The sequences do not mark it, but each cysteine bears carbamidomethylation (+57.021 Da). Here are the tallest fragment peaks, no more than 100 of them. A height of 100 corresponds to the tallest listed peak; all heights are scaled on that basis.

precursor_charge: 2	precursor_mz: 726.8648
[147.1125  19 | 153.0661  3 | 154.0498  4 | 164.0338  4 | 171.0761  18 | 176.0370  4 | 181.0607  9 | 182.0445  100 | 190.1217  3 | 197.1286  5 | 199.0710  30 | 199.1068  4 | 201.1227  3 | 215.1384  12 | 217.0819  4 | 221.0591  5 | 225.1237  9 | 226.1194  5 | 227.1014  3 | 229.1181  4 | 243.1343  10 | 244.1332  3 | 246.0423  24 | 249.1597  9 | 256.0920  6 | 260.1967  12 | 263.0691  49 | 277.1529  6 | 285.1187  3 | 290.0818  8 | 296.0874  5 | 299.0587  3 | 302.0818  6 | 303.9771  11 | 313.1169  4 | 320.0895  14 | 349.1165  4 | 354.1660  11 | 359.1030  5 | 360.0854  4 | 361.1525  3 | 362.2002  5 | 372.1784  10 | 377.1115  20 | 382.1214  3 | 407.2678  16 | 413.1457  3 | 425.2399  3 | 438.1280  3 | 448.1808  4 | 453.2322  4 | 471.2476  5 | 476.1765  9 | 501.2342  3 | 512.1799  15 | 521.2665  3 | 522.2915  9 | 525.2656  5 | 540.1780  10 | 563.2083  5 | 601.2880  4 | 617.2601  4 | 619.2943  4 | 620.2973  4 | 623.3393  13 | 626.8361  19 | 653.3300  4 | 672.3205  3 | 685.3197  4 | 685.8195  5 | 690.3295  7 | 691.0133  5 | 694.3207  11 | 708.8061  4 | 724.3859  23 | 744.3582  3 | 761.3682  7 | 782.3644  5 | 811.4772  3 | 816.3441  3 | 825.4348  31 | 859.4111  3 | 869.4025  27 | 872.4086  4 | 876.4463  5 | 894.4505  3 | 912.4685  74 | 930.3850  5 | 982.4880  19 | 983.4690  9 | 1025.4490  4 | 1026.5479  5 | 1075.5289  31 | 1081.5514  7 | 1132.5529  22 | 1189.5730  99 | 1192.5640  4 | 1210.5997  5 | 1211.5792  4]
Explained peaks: {"y1": 147.1125, "y3": 362.2002, "y4": 525.2656, "y5": 653.3300, "y6": 782.3644, "y7": 869.4025, "y8": 982.4880, "y9": 1081.5514, "y10": 1210.5997, "b2": 243.1343, "b3": 372.1784, "b4": 471.2476, "y10-H2O": 1192.5640, "b2-H2O": 225.1237, "b3-H2O": 354.1660, "b4-H2O": 453.2322, "a2": 215.1384}
Proposed peptide: ELEVLSEQYSQK
Match confidence: strong, 90%
Could also be: nothing close
Modified residues: none; Elemental formula: C63H101N15O24; Theoretical neutral mass: 1451.7144 Da; Mass error: +0.5 ppm; Intensity explained: 15%; Bond coverage: 9 of 11; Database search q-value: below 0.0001; Observed mass: 1451.715 Da; Order not fixed by the main ion series: E1-L2, S10-Q11
Probably mixed in: DM(ox)GGYSTTTDFIK [z=2] - y2 260.1967, b2 263.0691, b3 320.0895, b4 377.1115, y3 407.2678, y4 522.2915, b5 540.1780, y5 623.3393, y6 724.3859, y7 825.4348, y8 912.4685, y9 1075.5289, y10 1132.5529, y11 1189.5730

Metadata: The origin of the sample is Bos taurus. Protease used: trypsin. How were the spectra acquired? On Q Exactive HF, using HCD.